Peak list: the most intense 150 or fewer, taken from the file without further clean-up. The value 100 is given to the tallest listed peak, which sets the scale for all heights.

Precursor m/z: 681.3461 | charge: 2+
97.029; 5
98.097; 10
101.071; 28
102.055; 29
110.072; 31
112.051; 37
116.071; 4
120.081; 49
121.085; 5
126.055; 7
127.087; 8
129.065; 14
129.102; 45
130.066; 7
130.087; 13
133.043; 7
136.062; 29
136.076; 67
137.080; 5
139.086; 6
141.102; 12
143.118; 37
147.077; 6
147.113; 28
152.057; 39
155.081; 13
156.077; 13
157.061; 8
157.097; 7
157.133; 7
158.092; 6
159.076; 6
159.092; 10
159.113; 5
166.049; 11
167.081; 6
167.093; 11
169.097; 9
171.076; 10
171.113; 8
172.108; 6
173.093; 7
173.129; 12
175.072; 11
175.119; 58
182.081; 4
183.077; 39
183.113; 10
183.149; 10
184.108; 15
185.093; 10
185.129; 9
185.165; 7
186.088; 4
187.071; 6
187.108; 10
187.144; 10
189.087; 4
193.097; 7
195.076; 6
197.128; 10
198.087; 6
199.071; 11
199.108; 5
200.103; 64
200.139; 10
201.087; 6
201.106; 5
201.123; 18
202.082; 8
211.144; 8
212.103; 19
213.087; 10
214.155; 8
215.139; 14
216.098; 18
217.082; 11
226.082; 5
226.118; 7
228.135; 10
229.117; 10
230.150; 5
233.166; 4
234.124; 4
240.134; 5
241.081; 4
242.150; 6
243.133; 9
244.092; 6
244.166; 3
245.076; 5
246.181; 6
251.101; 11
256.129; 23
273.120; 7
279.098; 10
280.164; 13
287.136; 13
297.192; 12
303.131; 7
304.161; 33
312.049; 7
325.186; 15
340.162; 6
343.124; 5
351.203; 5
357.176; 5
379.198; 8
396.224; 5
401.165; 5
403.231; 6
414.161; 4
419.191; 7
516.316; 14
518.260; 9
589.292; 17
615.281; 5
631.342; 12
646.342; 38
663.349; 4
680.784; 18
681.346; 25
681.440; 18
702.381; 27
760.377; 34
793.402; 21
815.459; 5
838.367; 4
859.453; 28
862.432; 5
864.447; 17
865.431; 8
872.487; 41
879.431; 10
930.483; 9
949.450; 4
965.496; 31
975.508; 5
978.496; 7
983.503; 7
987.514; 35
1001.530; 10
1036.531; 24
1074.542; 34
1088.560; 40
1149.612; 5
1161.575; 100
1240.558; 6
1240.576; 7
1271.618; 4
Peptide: SSVSEGILAVDER 0.99
Modified residues: none
Calculated mass: 1360.6834 Da
Precursor mass error: -4.2 ppm
Backbone bonds with an ion: 11 of 12
Source protein: Conserved oligomeric Golgi complex subunit 2 (Cog2, Q921L5)
Protein positions: 104-116
Observed mass: 1360.678 Da
Stretches of unproven order: none
Peak assignments:
102.055 E immonium
147.077 a2
157.061 b2-H2O
158.092 y1-NH3
175.072 b2
175.119 y1
256.129 b3-H2O
287.136 y2-NH3
304.161 y2
419.191 y3
518.260 y4
589.292 y5
681.346 p++
702.381 y6
815.459 y7
872.487 y8
1001.530 y9
1088.560 y10

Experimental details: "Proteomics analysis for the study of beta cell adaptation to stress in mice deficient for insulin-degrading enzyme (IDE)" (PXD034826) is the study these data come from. Sample species: Mus musculus. Sample conditions: strain: NOD; material: pancreatic islets. Digestion: trypsin. Instrument of acquisition: timsTOF. The software merged each recognised isotope cluster into one peak at charge 1.